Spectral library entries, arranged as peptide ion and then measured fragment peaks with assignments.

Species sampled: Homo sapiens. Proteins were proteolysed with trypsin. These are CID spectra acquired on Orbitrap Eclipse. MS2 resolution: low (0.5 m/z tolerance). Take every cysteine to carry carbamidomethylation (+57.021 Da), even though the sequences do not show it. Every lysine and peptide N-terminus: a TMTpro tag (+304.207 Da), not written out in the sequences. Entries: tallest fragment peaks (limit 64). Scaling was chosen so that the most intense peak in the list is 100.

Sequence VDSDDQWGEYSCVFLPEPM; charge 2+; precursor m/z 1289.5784
-----
Masse 451.33 Int. 13.01
Masse 473.20 Int. 87.30 y4
Masse 474.20 Int. 26.22 y4 13C
Masse 586.25 Int. 51.51 y5
Masse 587.21 Int. 21.97 y5 13C
Masse 733.28 Int. 20.08 y6
Masse 734.34 Int. 9.74 y6 13C
Masse 799.42 Int. 9.10
Masse 877.60 Int. 14.77
Masse 878.50 Int. 14.98
Masse 920.47 Int. 9.24
Masse 923.70 Int. 12.98
Masse 964.36 Int. 13.20 b6
Masse 997.19 Int. 37.04
Masse 1019.23 Int. 21.63
Masse 1033.59 Int. 11.22
Masse 1034.62 Int. 10.12
Masse 1053.79 Int. 51.07
Masse 1054.49 Int. 10.33
Masse 1071.17 Int. 10.23
Masse 1072.08 Int. 12.13
Masse 1078.20 Int. 33.18
Masse 1079.34 Int. 19.19
Masse 1080.39 Int. 14.76
Masse 1104.58 Int. 11.74
Masse 1113.72 Int. 12.48
Masse 1122.84 Int. 9.80
Masse 1135.50 Int. 16.72
Masse 1136.47 Int. 15.12
Masse 1150.53 Int. 19.45 b7
Masse 1151.45 Int. 9.11 b7 13C
Masse 1166.70 Int. 20.90
Masse 1213.23 Int. 10.31
Masse 1232.83 Int. 14.09
Masse 1233.67 Int. 14.42
Masse 1242.54 Int. 13.00 y10
Masse 1243.46 Int. 12.07 y10 13C
Masse 1249.82 Int. 12.82
Masse 1259.58 Int. 9.22
Masse 1319.73 Int. 16.82
Masse 1320.75 Int. 17.20
Masse 1336.55 Int. 19.47 b9
Masse 1337.52 Int. 16.06 b9 13C
Masse 1410.57 Int. 10.44 y12-H2O
Masse 1411.56 Int. 11.96
Masse 1428.51 Int. 9.24 y12
Masse 1429.51 Int. 9.31 y12 13C
Masse 1466.77 Int. 14.27
Masse 1499.56 Int. 23.56 b10
Masse 1500.56 Int. 22.53 b10 13C
Masse 1502.16 Int. 14.33
Masse 1502.82 Int. 19.82
Masse 1586.62 Int. 9.71 b11
Masse 1681.87 Int. 14.01
Masse 1746.67 Int. 9.96 b12
Masse 1747.71 Int. 11.67 b12 13C
Masse 1845.65 Int. 35.01 b13
Masse 1846.66 Int. 52.78
Masse 1847.72 Int. 16.82
Masse 1894.93 Int. 15.44
Masse 1895.86 Int. 17.41
Masse 1992.75 Int. 51.42 b14
Masse 1993.72 Int. 100.00
Masse 1994.72 Int. 27.64
-----
How sure: 99%